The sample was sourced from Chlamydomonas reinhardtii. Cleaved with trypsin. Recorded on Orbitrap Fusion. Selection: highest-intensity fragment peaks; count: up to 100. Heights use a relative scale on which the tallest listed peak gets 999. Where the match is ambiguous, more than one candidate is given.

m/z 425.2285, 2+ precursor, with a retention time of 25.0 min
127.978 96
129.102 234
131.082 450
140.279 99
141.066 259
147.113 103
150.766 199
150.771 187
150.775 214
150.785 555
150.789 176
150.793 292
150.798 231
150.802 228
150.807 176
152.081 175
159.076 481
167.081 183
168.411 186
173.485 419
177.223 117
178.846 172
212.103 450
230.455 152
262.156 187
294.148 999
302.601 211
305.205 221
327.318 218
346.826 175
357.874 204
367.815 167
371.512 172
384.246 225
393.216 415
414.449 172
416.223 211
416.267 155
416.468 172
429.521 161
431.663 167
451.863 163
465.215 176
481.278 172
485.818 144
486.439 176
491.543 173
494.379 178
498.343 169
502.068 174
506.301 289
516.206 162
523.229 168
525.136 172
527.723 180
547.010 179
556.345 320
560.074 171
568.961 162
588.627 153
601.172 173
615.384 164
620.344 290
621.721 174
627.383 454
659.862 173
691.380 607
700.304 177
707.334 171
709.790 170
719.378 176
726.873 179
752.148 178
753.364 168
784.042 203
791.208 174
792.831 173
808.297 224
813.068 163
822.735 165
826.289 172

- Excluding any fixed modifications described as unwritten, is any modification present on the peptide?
  Yes, list oxidation on M7.

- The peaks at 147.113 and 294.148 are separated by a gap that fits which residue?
  gap=147.035; residue=methionine (M) with oxidation; residue mass=147.035

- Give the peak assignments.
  {"129.10": "y1-H2O", "131.08": "a2", "141.07": "b2-H2O", "147.11": "y1", "159.08": "b2", "212.10": "b3-H2O", "294.15": "y2", "393.22": "y3", "416.22": "prec-H2O²⁺", "506.30": "y4", "556.35": "y5-CH4SO", "620.34": "y5", "627.38": "y6-CH4SO", "691.38": "y6"}

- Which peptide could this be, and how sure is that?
  1) GTANLVM(+15.99)K (0.99)

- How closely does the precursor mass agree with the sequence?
  Calculated m/z: 425.2286; error: -0.2 ppm.

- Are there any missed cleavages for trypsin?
  Count: 0.